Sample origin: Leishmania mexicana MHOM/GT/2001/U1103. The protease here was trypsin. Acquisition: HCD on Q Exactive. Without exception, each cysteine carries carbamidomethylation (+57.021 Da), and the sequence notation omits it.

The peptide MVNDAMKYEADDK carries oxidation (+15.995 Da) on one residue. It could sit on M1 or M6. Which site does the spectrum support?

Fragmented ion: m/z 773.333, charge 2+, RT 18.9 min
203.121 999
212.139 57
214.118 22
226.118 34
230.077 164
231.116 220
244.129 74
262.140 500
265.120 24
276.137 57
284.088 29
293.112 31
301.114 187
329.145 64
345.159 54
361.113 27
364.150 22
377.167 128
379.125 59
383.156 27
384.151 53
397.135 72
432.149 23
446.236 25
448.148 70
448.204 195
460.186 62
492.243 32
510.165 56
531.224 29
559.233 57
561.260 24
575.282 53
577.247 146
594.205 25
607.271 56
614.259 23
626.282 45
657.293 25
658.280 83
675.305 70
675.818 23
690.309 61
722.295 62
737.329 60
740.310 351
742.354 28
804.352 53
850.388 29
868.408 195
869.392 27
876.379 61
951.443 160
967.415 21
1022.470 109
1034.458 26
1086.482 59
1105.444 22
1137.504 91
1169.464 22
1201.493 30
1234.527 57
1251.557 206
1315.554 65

Assigned site M6: MVNDAM(ox)KYEADDK. Checked against b2 at 231.116, y11++ at 658.280 and y11 at 1315.554: M6 fits, no fit for M1.

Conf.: 0.99
Fragment assignments: {"a2": 203.121, "int(VN)": 214.118, "int(ND)": 230.077, "b2": 231.116, "y2-H2O": 244.129, "y2": 262.140, "int(YE-CO)": 265.120, "int(M(ox)K)": 276.137, "int(YE)": 293.112, "int(NDA)": 301.114, "int(VND)": 329.145, "b3": 345.159, "int(YEA)": 364.150, "y3": 377.167, "int(NDAM(ox))": 448.148, "y4": 448.204, "b4": 460.186, "int(KYEA)": 492.243, "b5": 531.224, "y5-H2O": 559.233, "y5": 577.247, "b6-CH4SO": 614.259, "y11-CH4SO++": 626.282, "y11++": 658.280, "y6-H2O": 722.295, "y6": 740.310, "b7-CH4SO": 742.354, "y7-H2O": 850.388, "y7": 868.408, "y8-CH4SO": 951.443, "b9-CH4SO": 1034.458, "y9": 1086.482, "y10-CH4SO": 1137.504, "y11-CH4SO": 1251.557, "y11": 1315.554}